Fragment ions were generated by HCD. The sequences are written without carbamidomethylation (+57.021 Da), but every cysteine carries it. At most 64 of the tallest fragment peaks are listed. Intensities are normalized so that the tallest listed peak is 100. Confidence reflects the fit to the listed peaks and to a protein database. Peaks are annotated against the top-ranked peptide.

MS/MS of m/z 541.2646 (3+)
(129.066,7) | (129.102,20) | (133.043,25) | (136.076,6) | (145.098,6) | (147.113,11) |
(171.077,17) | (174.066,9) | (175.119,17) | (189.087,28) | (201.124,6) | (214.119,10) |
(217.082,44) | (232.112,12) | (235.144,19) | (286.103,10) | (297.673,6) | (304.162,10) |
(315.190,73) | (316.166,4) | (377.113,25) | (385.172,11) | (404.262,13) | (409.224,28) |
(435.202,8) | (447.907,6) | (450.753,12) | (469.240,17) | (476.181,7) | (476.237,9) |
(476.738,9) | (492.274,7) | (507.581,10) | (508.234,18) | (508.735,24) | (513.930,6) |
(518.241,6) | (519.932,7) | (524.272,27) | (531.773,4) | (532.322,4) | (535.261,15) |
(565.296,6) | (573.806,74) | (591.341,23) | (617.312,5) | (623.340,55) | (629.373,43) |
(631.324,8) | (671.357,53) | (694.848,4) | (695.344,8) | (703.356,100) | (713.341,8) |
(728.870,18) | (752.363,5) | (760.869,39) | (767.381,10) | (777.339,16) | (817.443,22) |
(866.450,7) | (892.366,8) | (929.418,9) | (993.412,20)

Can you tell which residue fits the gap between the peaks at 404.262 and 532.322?
Observed 128.060, residue mass 128.059, matched to glutamine (Q).

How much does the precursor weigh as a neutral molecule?
The neutral mass is 1620.772 Da, from (m/z − 1.00728) × 3.

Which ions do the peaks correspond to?
175.12  y(1)
404.26  y(3)
532.32  y(4)
629.37  y(5)
315.19  y(5) 2+
450.75  y(7) 2+
524.27  y(8) 2+
573.81  y(9) 2+
623.34  y(10) 2+
703.36  y(11) 2+
469.24  y(11) 3+
760.87  y(12) 2+
507.58  y(12) 3+
217.08  b(2)
377.11  b(3)
476.18  b(4)
993.41  b(8)
492.27  y(8)-CH4SO 2+
565.30  y(9)-NH3 2+
591.34  y(10)-CH4SO 2+
671.36  y(11)-CH4SO 2+
694.85  y(11)-NH3 2+
728.87  y(12)-CH4SO 2+
752.36  y(12)-NH3 2+
929.42  b(8)-CH4SO
189.09  a(2)
519.93  p-CH4SO 3+
535.26  p-H2O 3+
518.24  internal VM[Oxidation]RD
133.04  imm. C(cam)

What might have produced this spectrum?
  TDCVVM[Oxidation]RDPQTKR, probability 0.99